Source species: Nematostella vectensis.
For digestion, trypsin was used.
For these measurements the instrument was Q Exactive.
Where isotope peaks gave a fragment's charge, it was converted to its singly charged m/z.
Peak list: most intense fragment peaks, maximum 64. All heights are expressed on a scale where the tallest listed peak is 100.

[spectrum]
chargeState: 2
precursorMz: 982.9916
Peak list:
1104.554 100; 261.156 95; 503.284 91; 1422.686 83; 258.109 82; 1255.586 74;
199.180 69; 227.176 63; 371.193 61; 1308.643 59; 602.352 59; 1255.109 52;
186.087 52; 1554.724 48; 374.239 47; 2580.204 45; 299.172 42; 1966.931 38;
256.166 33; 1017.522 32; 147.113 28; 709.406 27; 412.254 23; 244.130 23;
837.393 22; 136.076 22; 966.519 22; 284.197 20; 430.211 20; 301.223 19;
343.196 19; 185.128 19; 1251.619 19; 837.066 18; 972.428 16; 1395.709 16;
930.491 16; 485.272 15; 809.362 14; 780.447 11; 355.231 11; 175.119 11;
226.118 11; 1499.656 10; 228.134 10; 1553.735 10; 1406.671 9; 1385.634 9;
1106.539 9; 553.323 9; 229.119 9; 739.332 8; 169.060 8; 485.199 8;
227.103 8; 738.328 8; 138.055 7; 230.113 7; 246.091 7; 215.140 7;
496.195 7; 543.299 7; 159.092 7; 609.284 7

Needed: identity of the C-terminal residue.
That is lysine (K).

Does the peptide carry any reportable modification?
Negative.

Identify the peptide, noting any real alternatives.
ILGQMNGFSSNDVVEINK - high, 99%

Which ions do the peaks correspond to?
* 147.113 = y1
* 186.087 = internal GQ
* 199.180 = a2
* 227.176 = b2
* 228.134 = internal IN
* 229.119 = internal VE
* 244.130 = y2-NH3
* 246.091 = internal MN
* 261.156 = y2
* 284.197 = b3
* 299.172 = internal LGQ
* 374.239 = y3
* 412.254 = b4
* 430.211 = internal LGQM
* 485.272 = y4-H2O
* 503.284 = y4
* 543.299 = b5
* 602.352 = y5
* 930.491 = y8
* 1017.522 = y9
* 1104.554 = y10
* 1251.619 = y11
* 1308.643 = y12
* 1422.686 = y13
* 1553.735 = y14

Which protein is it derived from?
Metalloendopeptidase (NEMVEDRAFT_v1g120666, A7SJI3), residues 114 to 131.

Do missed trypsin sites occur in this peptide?
No missed sites.

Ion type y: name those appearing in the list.
y1, y2, y3, y4, y5, y8, y9, y10, y11, y12, y13 and y14.

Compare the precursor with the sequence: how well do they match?
The calculated m/z is 982.9909, so the error is +0.7 ppm.